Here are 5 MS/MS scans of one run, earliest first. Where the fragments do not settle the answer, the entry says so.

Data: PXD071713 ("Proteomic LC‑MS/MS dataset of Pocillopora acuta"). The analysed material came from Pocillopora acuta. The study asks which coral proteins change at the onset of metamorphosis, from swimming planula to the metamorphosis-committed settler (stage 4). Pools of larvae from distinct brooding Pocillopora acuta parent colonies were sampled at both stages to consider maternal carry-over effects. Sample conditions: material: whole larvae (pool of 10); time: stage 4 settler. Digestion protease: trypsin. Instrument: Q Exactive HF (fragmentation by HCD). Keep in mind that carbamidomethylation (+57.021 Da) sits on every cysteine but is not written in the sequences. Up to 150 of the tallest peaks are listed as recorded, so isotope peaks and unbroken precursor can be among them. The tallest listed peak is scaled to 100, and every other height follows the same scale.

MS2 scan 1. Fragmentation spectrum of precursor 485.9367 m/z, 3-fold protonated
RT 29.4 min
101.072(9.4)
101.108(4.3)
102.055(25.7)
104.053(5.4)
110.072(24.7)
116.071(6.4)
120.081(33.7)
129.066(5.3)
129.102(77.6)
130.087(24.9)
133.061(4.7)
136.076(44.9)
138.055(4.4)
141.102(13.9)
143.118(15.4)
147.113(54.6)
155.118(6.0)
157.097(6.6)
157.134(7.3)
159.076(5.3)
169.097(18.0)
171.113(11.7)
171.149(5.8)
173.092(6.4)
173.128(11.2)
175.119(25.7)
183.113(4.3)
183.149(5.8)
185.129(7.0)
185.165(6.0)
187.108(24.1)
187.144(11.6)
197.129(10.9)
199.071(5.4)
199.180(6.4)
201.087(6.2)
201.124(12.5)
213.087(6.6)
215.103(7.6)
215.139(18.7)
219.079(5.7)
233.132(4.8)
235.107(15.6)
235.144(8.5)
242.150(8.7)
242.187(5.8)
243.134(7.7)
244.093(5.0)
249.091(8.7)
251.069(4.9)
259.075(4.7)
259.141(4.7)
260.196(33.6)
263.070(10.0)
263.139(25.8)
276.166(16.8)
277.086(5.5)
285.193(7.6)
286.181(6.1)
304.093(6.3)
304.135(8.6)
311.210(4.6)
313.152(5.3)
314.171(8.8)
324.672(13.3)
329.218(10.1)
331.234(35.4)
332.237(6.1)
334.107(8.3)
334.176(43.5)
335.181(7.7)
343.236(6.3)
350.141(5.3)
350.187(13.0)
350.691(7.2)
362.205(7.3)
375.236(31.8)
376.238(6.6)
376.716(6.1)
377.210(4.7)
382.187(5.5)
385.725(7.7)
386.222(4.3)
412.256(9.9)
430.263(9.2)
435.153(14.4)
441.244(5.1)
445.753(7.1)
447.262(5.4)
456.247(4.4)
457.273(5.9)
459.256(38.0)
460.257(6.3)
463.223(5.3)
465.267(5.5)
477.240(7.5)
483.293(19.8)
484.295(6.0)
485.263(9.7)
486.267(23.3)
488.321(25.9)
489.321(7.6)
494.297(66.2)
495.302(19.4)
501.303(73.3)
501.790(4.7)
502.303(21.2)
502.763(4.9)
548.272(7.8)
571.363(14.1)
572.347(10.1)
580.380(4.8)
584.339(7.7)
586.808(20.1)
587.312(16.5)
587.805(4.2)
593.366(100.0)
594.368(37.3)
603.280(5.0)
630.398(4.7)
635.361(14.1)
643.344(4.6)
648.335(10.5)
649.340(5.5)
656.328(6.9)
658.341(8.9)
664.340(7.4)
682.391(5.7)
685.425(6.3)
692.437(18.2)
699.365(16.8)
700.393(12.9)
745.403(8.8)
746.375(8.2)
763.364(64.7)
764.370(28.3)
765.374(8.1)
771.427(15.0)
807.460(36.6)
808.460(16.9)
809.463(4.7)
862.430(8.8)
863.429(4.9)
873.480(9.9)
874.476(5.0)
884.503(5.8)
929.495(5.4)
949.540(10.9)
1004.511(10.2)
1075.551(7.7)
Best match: KTVTAM[Oxidation]DVVYALK with an M+1 precursor
Reliability: 0.90
Calculated mass: 1453.7851 Da
Matched peaks:
ion	m/z
y5	593.366
y1-H2O	129.102
b5	501.303
y4	494.297
b7	763.364
y1	147.113
immonium Y	136.076
internal VYA	334.176
y5 M+1	594.368
y7	807.460
y3	331.234
y2	260.196
b7 M+1	764.370
y1-NH3	130.087
b5 M+1	502.303
b5-H2O	483.293
y4 M+1	495.302
y6	692.437
y7 M+1	808.460
b7-CH4SO	699.365
internal TAM[Oxidation]D	435.153
b6++	324.672
b6	648.335
b3	329.218
b4-H2O	412.256
b4	430.263
b8	862.430
internal DVV	314.171
b5-H2O++	242.150
internal AM[Oxidation]D	334.107
b7 M+2	765.374
internal VYA M+1	335.181
b6-CH4SO	584.339
internal VVY	362.205
y3 M+1	332.237
b5-H2O M+1	484.295
y2-H2O	242.187
b7++	382.187
b6 M+1	649.340
internal VYAL	447.262
immonium M	104.053
b8 M+1	863.429
y7 M+2	809.463
b3-H2O	311.210
a1	101.108
Probably mixed in: M[Oxidation]TTLASAEM[Oxidation]IVTR/3 at m/z 485.91, with y1 175.119, b2 249.091, y2 276.166, b3 350.141, y3 375.236, b4 463.223, y4 488.321

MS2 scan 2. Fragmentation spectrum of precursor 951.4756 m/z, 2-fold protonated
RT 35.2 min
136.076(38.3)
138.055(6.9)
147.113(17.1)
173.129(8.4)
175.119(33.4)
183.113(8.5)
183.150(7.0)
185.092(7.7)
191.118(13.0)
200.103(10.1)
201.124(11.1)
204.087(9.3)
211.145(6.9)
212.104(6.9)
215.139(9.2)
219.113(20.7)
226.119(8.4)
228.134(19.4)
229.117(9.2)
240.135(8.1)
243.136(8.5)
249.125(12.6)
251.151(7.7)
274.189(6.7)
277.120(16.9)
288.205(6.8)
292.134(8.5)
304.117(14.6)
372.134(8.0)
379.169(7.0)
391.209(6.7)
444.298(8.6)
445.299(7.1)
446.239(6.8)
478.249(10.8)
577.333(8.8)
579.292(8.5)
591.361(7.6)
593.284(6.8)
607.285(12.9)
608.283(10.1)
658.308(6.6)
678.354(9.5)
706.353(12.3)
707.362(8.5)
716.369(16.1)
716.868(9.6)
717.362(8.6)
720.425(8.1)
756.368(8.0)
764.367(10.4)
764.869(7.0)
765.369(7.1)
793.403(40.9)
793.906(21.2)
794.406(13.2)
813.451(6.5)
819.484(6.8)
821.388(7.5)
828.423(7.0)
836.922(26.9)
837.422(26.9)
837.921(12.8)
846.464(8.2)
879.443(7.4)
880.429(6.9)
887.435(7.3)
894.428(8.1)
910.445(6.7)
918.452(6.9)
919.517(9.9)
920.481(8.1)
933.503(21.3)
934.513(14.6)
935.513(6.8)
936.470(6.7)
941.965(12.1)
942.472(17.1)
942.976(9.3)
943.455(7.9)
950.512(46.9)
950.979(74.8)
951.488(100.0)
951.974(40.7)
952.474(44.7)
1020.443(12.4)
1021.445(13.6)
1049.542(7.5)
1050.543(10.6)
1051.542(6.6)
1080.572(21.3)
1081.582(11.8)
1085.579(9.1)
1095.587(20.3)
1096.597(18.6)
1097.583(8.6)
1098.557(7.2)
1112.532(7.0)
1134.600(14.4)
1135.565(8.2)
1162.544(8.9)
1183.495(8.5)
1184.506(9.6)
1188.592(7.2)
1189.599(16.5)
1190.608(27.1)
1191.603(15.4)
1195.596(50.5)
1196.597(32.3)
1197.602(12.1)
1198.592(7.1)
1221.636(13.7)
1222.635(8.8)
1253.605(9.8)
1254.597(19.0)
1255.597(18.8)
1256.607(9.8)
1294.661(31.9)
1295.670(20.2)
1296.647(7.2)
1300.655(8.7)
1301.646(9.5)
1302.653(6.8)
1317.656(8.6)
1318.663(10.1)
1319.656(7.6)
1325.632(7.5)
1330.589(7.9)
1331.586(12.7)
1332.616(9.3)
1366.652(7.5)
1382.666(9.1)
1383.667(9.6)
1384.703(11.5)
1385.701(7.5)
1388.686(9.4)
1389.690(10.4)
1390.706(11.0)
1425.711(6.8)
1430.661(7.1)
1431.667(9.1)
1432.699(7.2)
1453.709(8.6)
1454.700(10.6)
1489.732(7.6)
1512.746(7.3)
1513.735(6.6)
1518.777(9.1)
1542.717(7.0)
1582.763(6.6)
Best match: EFISGFSGSAGTAIVTETK
Reliability: 0.60
Matched peaks:
ion	m/z
y1	147.113
p-H2O++	942.472
b2	277.120
y12	1134.600
y13	1221.636
a2	249.125
y4	478.249
y9	919.517
p-H2O++ M+1	942.976
y13 M+1	1222.635
b14	1325.632
y16	1512.746
y15	1425.711

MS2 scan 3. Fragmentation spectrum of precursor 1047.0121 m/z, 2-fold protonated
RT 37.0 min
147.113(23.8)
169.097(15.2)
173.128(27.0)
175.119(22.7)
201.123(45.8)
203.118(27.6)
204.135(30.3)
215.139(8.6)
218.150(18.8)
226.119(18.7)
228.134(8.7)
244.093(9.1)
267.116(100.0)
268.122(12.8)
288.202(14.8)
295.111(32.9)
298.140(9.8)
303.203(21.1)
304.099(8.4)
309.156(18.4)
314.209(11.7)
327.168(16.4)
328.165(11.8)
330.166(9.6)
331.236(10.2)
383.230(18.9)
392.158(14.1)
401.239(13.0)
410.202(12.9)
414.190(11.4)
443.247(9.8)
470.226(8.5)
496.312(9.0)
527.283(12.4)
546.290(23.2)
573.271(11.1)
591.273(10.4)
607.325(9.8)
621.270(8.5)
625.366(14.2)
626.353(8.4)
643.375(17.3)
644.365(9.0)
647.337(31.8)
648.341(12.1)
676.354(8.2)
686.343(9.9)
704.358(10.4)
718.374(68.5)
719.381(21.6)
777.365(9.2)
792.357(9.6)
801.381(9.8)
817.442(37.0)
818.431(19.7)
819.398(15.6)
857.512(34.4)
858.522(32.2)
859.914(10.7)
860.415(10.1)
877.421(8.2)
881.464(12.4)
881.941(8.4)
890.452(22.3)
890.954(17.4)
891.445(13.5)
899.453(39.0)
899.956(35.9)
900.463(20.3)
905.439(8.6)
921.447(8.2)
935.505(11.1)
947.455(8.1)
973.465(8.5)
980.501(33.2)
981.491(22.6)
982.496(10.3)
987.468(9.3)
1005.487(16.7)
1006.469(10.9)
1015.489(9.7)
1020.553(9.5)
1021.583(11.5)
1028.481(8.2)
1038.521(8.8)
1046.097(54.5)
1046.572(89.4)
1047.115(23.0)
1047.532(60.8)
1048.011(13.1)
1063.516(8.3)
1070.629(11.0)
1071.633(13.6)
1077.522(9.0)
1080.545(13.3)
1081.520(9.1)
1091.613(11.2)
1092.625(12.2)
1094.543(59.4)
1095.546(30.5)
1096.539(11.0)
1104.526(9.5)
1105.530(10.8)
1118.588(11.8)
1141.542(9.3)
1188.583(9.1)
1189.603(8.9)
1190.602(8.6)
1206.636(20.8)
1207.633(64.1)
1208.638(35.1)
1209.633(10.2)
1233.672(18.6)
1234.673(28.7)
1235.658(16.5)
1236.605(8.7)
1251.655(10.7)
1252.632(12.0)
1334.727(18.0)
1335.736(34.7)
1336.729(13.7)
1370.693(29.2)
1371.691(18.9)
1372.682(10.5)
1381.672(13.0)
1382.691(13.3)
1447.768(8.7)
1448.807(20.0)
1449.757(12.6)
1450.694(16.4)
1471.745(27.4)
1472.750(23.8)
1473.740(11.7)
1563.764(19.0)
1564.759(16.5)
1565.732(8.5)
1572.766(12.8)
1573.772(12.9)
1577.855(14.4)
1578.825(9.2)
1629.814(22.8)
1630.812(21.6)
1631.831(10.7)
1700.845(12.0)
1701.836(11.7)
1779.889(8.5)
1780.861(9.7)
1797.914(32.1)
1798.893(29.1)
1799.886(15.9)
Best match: unidentified

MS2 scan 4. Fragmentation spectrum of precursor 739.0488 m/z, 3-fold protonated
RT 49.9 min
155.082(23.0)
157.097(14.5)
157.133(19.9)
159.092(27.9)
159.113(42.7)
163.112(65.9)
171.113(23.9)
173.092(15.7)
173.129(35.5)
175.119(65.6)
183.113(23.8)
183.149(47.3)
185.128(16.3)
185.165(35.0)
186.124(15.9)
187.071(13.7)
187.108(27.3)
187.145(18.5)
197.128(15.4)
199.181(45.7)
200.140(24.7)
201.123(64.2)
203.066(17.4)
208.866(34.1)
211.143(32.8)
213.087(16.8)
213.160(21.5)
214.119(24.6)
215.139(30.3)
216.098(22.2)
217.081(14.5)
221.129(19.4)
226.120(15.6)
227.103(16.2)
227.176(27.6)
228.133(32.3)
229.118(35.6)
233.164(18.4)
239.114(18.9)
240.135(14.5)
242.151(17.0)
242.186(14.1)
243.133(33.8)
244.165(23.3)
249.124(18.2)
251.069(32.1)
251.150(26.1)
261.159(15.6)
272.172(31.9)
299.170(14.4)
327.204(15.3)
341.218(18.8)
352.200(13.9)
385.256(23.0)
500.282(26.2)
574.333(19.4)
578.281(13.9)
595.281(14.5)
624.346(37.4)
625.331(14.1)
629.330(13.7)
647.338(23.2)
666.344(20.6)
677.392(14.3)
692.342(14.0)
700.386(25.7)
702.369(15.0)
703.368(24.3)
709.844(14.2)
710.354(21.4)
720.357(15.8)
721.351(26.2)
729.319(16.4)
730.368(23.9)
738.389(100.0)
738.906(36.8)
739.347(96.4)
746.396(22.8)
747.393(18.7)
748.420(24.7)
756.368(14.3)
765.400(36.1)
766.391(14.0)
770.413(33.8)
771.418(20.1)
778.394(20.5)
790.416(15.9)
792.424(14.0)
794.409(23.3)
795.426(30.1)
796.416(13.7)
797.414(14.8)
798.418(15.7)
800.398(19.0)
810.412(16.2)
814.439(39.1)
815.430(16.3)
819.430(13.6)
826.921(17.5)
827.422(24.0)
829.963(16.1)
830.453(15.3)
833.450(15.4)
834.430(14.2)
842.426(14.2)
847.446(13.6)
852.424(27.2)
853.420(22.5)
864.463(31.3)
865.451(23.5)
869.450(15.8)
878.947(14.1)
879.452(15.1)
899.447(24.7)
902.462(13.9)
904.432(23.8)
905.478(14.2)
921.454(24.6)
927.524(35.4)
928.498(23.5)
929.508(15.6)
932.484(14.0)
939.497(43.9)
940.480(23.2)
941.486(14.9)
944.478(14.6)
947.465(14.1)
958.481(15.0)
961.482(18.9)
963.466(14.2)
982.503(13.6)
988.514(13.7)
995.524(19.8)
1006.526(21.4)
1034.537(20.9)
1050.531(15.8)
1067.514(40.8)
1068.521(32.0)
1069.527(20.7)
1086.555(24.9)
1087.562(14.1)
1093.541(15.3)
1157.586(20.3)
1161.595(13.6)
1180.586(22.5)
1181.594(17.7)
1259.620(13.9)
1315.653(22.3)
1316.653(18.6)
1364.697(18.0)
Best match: not identified

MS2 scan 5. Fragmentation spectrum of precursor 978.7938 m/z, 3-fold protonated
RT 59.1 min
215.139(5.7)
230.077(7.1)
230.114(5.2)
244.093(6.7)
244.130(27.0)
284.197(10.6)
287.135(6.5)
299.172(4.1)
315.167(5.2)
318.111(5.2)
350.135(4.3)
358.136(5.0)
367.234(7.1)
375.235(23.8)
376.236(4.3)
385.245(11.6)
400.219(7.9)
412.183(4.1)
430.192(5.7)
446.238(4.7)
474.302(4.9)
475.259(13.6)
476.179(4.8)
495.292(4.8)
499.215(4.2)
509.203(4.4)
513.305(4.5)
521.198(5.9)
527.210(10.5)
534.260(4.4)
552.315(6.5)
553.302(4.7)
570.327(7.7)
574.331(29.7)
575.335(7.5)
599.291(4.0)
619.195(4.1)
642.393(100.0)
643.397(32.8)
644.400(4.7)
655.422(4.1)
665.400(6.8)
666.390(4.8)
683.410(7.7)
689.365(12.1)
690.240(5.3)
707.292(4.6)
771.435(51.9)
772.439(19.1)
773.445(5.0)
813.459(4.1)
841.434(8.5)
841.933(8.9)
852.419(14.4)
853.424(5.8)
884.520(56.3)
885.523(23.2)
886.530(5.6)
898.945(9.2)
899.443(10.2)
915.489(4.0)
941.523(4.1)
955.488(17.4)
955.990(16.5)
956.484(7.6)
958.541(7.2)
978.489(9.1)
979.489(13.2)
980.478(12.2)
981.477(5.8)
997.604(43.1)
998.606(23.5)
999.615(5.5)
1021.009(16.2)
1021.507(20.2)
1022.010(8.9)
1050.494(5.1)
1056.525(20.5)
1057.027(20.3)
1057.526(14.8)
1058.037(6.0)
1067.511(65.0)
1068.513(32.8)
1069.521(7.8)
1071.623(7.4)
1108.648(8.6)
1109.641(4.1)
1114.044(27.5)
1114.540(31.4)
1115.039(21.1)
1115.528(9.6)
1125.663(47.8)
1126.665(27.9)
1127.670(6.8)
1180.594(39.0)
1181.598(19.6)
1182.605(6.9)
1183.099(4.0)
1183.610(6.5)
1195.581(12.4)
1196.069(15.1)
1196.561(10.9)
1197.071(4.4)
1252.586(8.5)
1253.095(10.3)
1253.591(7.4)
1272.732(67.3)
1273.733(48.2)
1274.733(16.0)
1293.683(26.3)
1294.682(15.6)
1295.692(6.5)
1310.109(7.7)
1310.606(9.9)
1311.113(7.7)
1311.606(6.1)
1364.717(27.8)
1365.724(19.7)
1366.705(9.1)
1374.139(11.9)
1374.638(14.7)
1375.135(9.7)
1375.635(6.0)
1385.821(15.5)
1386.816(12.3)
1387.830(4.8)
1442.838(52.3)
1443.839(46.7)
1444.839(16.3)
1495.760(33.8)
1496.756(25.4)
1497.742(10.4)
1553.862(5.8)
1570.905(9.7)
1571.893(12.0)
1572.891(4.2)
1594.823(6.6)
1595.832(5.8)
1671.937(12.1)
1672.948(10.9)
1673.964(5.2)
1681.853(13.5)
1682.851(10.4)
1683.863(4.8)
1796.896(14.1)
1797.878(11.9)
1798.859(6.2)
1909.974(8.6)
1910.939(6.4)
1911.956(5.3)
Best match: none found
Seems to contain ions of: GLITQGLFQLLEPAVSIR/2 at m/z 978.07, with b3 284.197, y3 375.235, b4 385.245, y4 474.302, b5 513.305, b6 570.327, y6 642.393, b7 683.410, y7 771.435, y8 884.520, b9 958.541, y9 997.604, b10 1071.623, y10 1125.663, y11 1272.732, y12 1385.821, y13 1442.838, y14 1570.905, y15 1671.937